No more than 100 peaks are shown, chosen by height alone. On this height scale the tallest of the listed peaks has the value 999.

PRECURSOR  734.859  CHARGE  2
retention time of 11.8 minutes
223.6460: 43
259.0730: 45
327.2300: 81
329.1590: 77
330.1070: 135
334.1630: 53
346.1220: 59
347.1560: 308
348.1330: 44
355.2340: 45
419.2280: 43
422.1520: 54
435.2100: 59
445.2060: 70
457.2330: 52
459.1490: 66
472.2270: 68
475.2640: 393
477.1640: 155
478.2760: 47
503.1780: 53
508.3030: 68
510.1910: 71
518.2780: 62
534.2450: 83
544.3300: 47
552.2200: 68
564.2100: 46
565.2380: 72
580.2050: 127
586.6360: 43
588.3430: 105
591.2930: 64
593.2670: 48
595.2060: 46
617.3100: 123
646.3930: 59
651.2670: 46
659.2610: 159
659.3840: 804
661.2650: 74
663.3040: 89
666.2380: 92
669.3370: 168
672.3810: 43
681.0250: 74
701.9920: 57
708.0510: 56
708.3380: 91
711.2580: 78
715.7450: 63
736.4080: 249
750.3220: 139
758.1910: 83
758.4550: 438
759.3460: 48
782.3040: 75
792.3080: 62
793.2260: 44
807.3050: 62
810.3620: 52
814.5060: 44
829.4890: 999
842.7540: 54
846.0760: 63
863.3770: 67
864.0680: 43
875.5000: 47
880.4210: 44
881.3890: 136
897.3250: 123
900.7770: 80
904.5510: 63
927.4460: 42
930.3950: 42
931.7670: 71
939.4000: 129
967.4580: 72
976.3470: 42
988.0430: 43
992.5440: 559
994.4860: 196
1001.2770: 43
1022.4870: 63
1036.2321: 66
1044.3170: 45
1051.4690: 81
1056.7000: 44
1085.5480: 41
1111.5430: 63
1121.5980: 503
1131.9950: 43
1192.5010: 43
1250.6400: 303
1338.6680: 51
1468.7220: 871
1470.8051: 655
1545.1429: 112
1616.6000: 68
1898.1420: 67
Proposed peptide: MSEEYAVAIKPCK [almost certain, 99%]
Share of listed intensity explained: 41% | Backbone bonds with an ion: 9 of 12
Identified fragments: 829.49 [y8]; 659.38 [y6]; 992.54 [y9]; 1121.60 [y10]; 758.46 [y7]; 475.26 [y4]; 1250.64 [y11]; 669.34 [y12^2]; 477.16 [b4]; 330.11 [b3-H2O]; 617.31 [y11-NH3^2]; 588.34 [y5]; 711.26 [b6]; 329.16 [y3-H2O]; 459.15 [b4-H2O]; 792.31 [b7-H2O]; 346.12 [internal SEE]; 422.15 [internal EEY]

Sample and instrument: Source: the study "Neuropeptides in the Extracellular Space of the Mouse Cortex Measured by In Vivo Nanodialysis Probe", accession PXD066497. The sample comes from Mus musculus. Peptides analyzed as is, no protease digest. Instrument: timsTOF Pro.